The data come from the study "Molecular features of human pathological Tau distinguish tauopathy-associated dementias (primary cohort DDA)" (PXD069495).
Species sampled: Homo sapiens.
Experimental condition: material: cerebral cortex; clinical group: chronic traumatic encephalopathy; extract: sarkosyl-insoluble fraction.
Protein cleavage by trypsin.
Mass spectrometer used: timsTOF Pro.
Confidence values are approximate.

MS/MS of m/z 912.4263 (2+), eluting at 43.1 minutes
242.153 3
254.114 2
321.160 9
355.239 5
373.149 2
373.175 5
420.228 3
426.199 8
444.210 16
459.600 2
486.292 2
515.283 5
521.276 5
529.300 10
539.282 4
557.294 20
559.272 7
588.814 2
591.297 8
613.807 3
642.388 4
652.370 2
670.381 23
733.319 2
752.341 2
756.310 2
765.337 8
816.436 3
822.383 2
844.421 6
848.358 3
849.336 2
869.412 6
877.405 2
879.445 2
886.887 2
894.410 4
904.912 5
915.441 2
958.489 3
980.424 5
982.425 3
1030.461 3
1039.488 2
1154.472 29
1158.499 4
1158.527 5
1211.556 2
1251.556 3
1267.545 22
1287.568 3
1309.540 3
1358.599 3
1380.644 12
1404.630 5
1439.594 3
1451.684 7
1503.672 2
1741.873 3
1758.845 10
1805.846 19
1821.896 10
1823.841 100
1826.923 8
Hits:
  SPSTAILC[+71.0371]NTC[+71.0371]GNVC[+71.0371]K [99%]
Modifications: propionamide on C8, propionamide on C11 and propionamide on C15 | Monoisotopic mass: 1822.8376 Da | Bonds covered: 9 of 15 | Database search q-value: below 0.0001 | Protein match: Actin-binding LIM protein 2 (ABLIM2, Q6H8Q1)
Fragment ions:
m/z 254.11: b3-H2O
m/z 321.16: y2
m/z 373.18: b4
m/z 420.23: y3
m/z 426.20: b5-H2O
m/z 444.21: b5
m/z 529.30: a6
m/z 539.28: b6-H2O
m/z 557.29: b6
m/z 591.30: y5
m/z 642.39: a7
m/z 652.37: b7-H2O
m/z 670.38: b7
m/z 765.34: y6
m/z 844.42: b8
m/z 980.42: y8
m/z 1154.47: y9
m/z 1267.55: y10
m/z 1380.64: y11
m/z 1404.63: b13
m/z 1451.68: y12
m/z 1503.67: b14
m/z 1823.84: p